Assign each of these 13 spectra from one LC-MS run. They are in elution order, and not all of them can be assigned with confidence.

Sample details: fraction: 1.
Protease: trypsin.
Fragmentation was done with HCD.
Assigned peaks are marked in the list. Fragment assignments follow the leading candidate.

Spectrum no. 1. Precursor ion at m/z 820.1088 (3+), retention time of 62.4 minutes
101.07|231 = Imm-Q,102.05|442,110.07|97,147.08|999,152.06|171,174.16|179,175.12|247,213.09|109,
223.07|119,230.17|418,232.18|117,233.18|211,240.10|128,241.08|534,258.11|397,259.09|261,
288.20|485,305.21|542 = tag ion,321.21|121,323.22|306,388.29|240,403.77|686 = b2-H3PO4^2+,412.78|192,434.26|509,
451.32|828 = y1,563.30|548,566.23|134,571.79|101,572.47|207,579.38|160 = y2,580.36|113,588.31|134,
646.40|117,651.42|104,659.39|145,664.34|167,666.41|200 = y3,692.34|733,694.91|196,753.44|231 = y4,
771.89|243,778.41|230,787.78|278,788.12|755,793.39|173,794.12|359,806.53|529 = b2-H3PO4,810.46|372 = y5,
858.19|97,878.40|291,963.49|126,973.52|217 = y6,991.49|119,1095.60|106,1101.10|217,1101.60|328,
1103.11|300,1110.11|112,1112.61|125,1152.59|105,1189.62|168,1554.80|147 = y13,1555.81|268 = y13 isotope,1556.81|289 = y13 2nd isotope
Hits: {"[+304.2071]-K[+304.2071]S[+79.9663]PPATGSAYGSSQK[+304.2071]": "95%"}
Precursor mass error: -1.7 ppm
Termini: one end was not made by the enzyme

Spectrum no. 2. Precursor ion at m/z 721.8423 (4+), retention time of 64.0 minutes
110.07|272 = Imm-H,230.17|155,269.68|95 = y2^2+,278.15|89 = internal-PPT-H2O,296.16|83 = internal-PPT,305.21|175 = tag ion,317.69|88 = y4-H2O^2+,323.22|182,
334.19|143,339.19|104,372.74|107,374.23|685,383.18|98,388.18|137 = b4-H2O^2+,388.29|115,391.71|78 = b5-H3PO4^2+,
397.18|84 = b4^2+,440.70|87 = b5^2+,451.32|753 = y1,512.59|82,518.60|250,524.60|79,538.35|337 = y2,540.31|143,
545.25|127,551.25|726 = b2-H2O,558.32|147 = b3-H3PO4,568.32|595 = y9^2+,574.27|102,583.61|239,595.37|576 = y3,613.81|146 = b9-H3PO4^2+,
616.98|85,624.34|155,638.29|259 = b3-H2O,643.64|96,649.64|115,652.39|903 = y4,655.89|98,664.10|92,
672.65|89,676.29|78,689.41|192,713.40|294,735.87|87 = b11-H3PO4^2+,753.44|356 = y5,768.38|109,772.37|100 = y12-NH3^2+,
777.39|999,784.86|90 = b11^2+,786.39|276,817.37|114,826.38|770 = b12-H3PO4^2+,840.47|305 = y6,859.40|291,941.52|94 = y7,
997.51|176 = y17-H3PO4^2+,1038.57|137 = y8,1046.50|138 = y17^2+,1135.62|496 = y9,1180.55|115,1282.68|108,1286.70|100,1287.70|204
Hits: {"[+304.2071]-S[+79.9663]PSHSSSNRPFT[+79.9663]PPTSTGGSK[+304.2071]": "99%"}
Precursor mass error: -1.7 ppm

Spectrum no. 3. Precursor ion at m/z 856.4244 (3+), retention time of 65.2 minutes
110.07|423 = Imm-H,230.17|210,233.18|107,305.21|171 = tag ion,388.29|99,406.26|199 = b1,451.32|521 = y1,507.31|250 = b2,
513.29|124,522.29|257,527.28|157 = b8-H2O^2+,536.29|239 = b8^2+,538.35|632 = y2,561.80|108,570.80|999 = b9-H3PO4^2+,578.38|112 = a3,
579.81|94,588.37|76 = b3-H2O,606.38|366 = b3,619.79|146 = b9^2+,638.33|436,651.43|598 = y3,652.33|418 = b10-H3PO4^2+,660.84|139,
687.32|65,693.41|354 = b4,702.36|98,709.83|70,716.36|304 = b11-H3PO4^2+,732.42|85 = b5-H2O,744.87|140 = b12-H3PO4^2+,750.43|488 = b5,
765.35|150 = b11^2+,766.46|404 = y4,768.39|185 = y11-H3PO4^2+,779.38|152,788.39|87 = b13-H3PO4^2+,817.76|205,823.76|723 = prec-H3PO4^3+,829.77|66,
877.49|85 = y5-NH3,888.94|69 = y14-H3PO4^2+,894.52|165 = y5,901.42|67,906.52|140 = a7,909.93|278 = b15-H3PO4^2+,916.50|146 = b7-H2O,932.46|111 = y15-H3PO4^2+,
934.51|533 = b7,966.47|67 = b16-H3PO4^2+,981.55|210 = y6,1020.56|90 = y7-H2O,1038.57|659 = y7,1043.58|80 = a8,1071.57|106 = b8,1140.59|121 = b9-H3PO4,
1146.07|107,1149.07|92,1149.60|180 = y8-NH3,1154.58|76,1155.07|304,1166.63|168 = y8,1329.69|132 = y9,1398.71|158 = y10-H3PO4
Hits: {"[+304.2071]-TTVSGPSHS[+79.9663]YQGSQDLSK[+304.2071]": "99%"}
Precursor mass error: -1.9 ppm

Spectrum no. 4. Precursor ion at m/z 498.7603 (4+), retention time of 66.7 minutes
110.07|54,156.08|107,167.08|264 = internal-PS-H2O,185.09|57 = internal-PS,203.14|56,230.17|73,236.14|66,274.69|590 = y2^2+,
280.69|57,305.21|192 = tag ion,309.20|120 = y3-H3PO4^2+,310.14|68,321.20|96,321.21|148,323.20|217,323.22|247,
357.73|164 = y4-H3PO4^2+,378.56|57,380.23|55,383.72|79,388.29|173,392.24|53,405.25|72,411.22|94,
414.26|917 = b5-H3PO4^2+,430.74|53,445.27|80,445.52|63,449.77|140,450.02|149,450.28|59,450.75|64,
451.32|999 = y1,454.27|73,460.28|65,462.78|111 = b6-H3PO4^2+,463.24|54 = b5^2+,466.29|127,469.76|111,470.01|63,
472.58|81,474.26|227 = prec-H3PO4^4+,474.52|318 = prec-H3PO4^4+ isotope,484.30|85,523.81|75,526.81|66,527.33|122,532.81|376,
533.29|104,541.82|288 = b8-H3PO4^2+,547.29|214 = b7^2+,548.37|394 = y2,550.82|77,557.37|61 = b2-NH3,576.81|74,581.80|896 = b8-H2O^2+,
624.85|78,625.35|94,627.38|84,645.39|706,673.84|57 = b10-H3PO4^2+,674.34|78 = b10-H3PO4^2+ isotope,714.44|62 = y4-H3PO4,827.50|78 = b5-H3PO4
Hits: {"[+304.2071]-RLPSS[+79.9663]PASPS[+79.9663]PK[+304.2071]": "80%", "[+304.2071]-RLPS[+79.9663]SPASPS[+79.9663]PK[+304.2071]": "15%"}
Same sequence; the site is what is uncertain.

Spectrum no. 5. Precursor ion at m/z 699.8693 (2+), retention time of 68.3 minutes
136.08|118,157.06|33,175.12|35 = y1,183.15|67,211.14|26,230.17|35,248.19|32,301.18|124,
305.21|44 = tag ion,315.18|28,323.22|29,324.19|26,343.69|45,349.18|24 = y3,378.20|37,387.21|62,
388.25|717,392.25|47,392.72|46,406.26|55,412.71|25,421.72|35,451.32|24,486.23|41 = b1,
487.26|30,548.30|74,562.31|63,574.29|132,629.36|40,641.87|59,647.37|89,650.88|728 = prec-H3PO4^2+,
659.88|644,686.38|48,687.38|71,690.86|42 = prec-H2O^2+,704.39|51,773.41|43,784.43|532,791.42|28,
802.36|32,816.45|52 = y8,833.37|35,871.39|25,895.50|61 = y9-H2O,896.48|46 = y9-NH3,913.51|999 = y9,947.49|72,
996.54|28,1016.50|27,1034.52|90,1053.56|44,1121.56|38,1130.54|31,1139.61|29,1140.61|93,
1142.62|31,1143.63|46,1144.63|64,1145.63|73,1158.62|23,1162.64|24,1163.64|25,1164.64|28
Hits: {"[+304.2071]-T[+79.9663]PPVALSSSR": "45%"}

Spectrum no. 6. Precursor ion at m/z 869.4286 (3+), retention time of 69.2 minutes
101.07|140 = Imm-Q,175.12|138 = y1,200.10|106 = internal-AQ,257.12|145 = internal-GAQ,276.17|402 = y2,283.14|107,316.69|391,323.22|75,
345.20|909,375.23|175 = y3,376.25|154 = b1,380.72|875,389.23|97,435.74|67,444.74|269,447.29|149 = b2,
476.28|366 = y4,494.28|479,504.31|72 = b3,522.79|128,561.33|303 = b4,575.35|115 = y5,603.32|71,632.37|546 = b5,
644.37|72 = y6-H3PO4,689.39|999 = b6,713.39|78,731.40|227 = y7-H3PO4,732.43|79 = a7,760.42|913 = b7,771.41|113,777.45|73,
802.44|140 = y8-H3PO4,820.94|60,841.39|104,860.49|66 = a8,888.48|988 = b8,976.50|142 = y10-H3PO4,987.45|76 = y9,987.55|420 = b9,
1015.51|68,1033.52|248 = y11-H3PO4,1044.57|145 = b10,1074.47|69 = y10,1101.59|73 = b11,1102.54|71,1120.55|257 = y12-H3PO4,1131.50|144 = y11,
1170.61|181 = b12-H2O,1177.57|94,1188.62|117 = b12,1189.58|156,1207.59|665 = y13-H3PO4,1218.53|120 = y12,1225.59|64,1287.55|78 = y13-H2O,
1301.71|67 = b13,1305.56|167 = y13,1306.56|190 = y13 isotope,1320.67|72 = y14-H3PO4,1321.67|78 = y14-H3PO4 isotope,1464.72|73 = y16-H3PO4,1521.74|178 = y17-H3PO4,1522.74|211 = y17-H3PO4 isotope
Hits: {"[+304.2071]-AAGGAGAQVGGSISSGSSASS[+79.9663]VTVTR": "85%", "[+304.2071]-AAGGAGAQVGGSISSGSSAS[+79.9663]SVTVTR": "10%"}
Same sequence; the site is what is uncertain.
Precursor mass error: -1.1 ppm

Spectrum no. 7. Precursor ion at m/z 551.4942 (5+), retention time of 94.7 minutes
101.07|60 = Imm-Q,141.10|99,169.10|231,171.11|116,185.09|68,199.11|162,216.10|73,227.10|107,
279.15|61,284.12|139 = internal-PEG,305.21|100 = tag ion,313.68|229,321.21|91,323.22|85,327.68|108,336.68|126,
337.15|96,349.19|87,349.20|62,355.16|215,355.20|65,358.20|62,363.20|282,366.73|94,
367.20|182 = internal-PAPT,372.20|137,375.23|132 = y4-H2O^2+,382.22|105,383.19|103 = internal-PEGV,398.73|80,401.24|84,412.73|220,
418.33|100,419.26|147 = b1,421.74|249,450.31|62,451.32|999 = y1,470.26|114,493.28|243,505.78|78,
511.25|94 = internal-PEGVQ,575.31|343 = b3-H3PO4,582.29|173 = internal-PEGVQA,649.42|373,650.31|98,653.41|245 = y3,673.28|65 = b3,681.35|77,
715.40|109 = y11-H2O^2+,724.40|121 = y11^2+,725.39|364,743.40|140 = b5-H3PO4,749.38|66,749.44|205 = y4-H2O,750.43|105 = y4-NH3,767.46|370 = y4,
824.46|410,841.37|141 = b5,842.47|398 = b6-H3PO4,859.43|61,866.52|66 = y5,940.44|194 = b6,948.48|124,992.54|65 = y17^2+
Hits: {"[+304.2071]-NSS[+79.9663]PAVPAPTPEGVQAVNTTK[+304.2071]": "65%", "[+304.2071]-NS[+79.9663]SPAVPAPTPEGVQAVNTTK[+304.2071]": "35%"}
Same sequence; the site is what is uncertain.

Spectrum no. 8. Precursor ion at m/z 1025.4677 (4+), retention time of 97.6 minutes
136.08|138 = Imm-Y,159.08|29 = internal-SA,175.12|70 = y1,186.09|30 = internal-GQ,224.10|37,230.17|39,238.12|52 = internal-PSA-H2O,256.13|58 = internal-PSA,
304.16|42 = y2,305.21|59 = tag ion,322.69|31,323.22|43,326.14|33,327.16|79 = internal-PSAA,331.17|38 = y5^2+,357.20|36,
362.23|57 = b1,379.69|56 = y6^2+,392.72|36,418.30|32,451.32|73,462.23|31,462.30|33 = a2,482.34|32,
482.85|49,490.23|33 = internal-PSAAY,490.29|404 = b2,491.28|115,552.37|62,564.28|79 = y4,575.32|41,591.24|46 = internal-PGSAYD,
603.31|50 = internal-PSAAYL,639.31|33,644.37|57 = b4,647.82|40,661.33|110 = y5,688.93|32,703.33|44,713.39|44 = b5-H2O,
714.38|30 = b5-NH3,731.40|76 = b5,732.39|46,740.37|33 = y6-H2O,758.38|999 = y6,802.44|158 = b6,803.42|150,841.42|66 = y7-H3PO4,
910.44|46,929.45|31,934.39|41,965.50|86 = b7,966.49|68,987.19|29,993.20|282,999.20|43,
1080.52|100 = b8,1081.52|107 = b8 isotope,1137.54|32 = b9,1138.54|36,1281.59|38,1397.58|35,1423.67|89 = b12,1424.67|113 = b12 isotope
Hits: {"[+304.2071]-GQPGSAYDGTGQPSAAYLSM[+15.9949]SQGAVANANST[+79.9663]PPPYER picked at isotope +1": "60%", "[+304.2071]-GQPGSAYDGTGQPSAAYLSM[+15.9949]SQGAVANANS[+79.9663]TPPPYER picked at isotope +1": "5%", "[+304.2071]-GQPGSAYDGTGQPSAAYLSM[+15.9949]SQGAVAN[+0.9840]ANST[+79.9663]PPPYER": "5%"}

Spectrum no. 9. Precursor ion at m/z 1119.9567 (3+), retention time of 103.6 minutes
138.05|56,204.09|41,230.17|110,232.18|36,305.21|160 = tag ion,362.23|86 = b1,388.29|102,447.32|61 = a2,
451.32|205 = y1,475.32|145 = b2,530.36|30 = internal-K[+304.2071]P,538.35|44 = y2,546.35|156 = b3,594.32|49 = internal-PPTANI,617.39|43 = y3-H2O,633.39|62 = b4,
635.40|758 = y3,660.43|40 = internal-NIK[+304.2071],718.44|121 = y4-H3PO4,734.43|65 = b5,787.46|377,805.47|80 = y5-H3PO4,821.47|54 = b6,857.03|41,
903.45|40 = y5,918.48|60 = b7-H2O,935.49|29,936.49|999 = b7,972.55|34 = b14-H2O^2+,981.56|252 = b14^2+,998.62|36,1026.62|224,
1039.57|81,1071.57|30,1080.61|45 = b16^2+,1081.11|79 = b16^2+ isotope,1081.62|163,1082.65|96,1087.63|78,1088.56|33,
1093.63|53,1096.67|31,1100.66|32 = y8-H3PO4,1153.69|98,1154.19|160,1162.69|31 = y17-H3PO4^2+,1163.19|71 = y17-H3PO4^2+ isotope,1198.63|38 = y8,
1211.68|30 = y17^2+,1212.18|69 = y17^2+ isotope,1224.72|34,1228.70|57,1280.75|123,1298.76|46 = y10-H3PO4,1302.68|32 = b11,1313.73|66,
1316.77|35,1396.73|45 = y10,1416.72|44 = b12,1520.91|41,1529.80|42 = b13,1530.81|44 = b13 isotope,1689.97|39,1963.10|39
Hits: {"[+304.2071]-GIASTSDPPTANIK[+304.2071]PTPVVST[+79.9663]PSK[+304.2071]": "95%"}
Precursor mass error: +2.0 ppm

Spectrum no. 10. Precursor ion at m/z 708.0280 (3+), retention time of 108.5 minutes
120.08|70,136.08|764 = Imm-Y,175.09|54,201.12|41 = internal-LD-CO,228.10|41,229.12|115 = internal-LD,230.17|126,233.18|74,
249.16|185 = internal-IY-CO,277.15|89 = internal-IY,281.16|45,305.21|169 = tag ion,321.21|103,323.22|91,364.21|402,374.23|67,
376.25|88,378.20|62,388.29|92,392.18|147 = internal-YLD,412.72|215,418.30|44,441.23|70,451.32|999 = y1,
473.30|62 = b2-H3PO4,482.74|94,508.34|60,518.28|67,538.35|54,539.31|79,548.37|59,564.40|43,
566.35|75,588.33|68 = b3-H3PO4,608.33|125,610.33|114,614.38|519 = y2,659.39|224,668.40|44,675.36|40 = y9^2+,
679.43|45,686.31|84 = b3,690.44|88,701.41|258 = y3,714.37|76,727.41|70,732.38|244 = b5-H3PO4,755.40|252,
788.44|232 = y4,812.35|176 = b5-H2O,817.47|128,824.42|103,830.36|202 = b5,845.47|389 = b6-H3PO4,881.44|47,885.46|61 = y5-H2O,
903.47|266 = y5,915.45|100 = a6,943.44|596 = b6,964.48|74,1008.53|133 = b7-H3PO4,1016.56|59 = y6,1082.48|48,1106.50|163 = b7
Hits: {"[+304.2071]-S[+79.9663]VDSGIYLDSSYK[+304.2071]": "90%"}
Precursor mass error: +4.4 ppm

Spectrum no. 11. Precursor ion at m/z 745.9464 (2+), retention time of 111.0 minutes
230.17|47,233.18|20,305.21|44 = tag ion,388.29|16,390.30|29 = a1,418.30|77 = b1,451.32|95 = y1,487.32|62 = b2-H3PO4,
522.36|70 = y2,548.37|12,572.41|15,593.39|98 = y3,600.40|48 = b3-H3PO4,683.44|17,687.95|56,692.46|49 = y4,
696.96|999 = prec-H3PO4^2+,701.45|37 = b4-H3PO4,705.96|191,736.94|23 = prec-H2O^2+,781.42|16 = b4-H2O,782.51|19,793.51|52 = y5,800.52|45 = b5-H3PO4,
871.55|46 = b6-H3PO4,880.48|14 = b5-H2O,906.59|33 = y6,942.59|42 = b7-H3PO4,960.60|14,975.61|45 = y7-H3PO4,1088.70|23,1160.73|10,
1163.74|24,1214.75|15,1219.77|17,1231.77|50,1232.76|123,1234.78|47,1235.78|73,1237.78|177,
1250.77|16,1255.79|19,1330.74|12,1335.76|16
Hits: {"[+304.2071]-IS[+79.9663]LTVAAK[+304.2071]": "99%"}
Precursor mass error: +1.1 ppm

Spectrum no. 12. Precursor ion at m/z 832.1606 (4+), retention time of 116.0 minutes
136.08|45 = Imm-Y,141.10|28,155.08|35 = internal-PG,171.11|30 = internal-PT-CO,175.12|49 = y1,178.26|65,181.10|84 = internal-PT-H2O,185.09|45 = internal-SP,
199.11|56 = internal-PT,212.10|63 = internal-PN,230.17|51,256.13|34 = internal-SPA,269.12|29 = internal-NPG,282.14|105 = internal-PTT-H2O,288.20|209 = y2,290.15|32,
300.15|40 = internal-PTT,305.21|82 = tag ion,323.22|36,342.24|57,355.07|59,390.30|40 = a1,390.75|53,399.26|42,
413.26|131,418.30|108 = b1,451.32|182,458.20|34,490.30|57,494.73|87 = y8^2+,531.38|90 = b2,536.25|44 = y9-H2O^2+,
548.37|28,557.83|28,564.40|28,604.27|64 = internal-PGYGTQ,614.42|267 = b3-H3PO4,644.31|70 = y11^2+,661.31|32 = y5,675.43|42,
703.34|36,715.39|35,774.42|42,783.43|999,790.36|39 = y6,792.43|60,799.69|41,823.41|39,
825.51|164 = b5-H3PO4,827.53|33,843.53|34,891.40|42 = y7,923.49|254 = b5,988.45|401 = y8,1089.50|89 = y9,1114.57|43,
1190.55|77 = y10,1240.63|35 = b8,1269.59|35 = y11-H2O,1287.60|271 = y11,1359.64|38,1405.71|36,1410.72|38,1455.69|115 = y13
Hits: {"[+304.2071]-LLT[+79.9663]PNPGYGTQVGTSPAPTTPTEEEDLR": "99%"}
Precursor mass error: +1.4 ppm

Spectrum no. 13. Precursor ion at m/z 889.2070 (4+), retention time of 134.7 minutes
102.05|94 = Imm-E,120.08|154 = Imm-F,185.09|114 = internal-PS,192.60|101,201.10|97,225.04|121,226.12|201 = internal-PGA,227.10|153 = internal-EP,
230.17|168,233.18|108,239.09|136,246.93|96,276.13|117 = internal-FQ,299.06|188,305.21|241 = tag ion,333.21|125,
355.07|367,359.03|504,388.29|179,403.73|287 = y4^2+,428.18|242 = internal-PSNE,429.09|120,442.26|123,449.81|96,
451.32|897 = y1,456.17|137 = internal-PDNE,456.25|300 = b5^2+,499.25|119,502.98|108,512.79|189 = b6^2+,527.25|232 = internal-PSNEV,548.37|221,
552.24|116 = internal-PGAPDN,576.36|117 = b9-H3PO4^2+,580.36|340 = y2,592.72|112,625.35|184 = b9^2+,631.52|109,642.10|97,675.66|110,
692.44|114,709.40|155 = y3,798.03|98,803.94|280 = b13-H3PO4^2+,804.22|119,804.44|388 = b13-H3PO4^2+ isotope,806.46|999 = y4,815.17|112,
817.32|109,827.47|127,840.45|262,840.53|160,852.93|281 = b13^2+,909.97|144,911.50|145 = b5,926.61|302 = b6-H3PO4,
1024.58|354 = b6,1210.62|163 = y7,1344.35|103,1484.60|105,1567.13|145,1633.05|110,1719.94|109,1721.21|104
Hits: {"[+304.2071]-RVS[+79.9663]AILPGAPDNELPSNEVFQEPEEK[+304.2071]": "85%"}
Precursor mass error: -0.3 ppm